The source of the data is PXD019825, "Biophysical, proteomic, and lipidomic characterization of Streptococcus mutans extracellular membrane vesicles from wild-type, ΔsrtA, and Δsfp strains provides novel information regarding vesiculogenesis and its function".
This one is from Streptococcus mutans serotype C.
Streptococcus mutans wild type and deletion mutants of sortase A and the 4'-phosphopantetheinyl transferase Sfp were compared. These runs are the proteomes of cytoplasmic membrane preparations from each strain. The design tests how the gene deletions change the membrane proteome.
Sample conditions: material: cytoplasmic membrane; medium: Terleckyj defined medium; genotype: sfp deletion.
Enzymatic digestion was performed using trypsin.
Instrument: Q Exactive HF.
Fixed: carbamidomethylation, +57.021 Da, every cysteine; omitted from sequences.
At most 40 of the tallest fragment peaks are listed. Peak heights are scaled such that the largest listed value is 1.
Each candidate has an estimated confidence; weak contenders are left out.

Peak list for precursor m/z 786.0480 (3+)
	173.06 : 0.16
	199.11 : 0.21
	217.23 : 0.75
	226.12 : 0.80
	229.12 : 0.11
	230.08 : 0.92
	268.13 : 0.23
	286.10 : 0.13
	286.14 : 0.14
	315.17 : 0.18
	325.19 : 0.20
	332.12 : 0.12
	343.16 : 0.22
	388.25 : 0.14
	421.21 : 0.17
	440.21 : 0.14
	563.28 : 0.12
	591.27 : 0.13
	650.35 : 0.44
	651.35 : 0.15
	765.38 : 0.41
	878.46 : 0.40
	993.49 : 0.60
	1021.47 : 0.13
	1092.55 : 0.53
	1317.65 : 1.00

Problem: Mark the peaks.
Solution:
  388.25 y3
  650.35 y5
  765.38 y6
  878.46 y7
  993.49 y8
  1092.55 y9
  1317.65 y11
  173.06 b2
  230.08 b3
  343.16 b4
  591.27 b6
  1021.47 b10-H2O
  315.17 a4
  563.28 a6
  199.11 int(TP)
  226.12 int(PQ)
  229.12 int(DL)
  268.13 int(PTS-H2O)
  286.14 int(PTS)
  325.19 int(PQV)
  440.21 int(PQVD)

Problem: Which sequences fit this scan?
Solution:
  DGGLFTPTSYPQVDLDFDQLK (99%)

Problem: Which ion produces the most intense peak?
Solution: That peak, m/z 1317.65, is y11: the last 11 residues (PQVDLDFDQLK), charge 1+.

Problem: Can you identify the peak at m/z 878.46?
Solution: The ion y7 accounts for m/z 878.46: the last 7 residues (LDFDQLK), charge 1+.

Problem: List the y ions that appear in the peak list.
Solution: y3, y5, y6, y7, y8, y9 and y11.

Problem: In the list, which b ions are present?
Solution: b2, b3, b4 and b6.